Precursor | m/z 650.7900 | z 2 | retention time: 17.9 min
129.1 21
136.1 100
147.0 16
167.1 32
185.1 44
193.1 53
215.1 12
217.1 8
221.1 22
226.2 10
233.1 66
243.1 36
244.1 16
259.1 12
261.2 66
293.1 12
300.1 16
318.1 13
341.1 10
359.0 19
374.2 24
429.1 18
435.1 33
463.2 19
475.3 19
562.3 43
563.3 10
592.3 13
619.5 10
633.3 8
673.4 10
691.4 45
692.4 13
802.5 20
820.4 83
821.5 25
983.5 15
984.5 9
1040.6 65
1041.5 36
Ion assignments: 147.0 y1 | 261.2 y2 | 374.2 y3 | 475.3 y4 | 562.3 y5 | 691.4 y6 | 820.4 y7 | 983.5 y8 | 1040.6 y9 | 318.1 b3 | 129.1 y1-H2O | 673.4 y6-H2O | 802.5 y7-H2O | 300.1 b3-H2O | 463.2 b4-H2O | 592.3 b5-H2O | 233.1 a2 | 243.1 b2-H2O or y2-H2O | 136.1 imm(Y) | 563.3 y5 isotope | 692.4 y6 isotope | 821.5 y7 isotope | 984.5 y8 isotope | 1041.5 y9 isotope
Assignment: EMGYEESTINK
P(correct): 99%
Could also be: none in contention
Modified residues: none
Molecular formula: C54H85N13O22S
Calculated mass: 1299.5653 Da
Mass error: +0.1 ppm
Cleavages seen: 9 of 10
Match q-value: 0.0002
Species: Ruminiclostridium cellulolyticum
Neutral mass: 1299.565 Da
Stretches of unproven order: E1-M2

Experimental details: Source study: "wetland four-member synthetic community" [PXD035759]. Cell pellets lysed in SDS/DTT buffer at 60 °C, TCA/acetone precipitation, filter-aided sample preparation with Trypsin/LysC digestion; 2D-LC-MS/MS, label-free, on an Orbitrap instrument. The proteins underwent trypsin digestion. MS instrument: LTQ Orbitrap Elite | fragmentation: HCD. Fragment m/z values are accurate only to about 0.5.